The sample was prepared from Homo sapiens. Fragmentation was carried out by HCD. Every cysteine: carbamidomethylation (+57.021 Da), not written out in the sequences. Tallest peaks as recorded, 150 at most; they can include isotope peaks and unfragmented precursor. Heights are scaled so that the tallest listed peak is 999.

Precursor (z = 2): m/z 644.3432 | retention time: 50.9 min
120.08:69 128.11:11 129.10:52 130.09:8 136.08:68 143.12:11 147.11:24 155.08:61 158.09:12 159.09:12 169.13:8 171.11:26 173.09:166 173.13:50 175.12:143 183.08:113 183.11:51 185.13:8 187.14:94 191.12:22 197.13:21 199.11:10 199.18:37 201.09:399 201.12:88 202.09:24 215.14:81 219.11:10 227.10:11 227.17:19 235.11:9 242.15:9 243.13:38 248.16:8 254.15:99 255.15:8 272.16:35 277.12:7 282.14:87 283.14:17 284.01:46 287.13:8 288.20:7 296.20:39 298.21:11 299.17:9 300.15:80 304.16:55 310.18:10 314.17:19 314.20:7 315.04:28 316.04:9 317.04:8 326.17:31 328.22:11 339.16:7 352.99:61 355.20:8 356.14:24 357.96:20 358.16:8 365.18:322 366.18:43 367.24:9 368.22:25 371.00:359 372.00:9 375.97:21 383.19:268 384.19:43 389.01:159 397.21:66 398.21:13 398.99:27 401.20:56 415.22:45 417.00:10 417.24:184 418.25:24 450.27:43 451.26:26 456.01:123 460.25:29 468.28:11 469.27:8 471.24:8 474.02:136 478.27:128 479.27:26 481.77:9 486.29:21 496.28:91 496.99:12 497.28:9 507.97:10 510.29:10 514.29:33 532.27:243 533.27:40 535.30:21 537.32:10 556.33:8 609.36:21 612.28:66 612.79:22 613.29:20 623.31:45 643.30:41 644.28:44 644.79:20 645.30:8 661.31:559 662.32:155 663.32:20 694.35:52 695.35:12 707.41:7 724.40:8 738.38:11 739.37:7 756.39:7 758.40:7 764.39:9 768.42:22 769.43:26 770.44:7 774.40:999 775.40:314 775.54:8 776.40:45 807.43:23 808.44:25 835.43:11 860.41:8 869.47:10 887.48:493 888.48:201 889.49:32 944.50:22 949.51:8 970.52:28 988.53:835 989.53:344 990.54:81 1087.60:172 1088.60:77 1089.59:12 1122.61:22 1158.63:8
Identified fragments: y1 +R 175.12 | y2 +E 304.16 | y3 +L 417.24 | y4 +D 532.27 | y5 +E 661.31 | y6 +L 774.40 | y7 +L 887.48 | y8 +T 988.53 | y9 +V 1087.60 | y10 +A 1158.63 | b2 +EA 201.09 | b3 +V 300.15 | b4 +T 401.20 | b5 +L 514.29 | y1-NH3 158.09 | y2-NH3 287.13 | y6-H2O 756.39 | y7-H2O 869.47 | y8-H2O 970.52 | y9-H2O 2+ 535.30 | b2-H2O 183.08 | b3-H2O 282.14 | b4-H2O 383.19 | b5-H2O 496.28 | b6-H2O 609.36 | a2 173.09 | a3 272.16 | a5 486.29 | int. AV-CO 143.12 | int. AV 171.11 | int. VT-CO 173.13 | int. VT-H2O 183.11 | int. TL-CO 187.14 | int. TL-H2O 197.13 | int. LL-CO 199.18 | int. VT 201.12 | int. TL 215.14 | int. LL 227.17 | int. LE 243.13 | int. VTL-H2O 296.20 | int. VTL 314.20 | int. TLL 328.22 | int. LED 358.16 | b2 13C 202.09 | b4-H2O 13C 384.19 | y3 13C 418.25 | b5-H2O 13C 497.28 | y4 13C 533.27 | y5 13C 662.32 | y5 13C2 663.32 | y6 13C 775.40 | y6 13C2 776.40 | y7 13C 888.48 | y7 13C2 889.49 | y8 13C 989.53 | y8 13C2 990.54 | y9 13C 1088.60
First choice: EAVTLLEDLER
Est. probability: 70%
Other candidates: EAVTILEDLER (25%)
Mass alone cannot separate the I and L versions.
Measured neutral mass: 1286.672 Da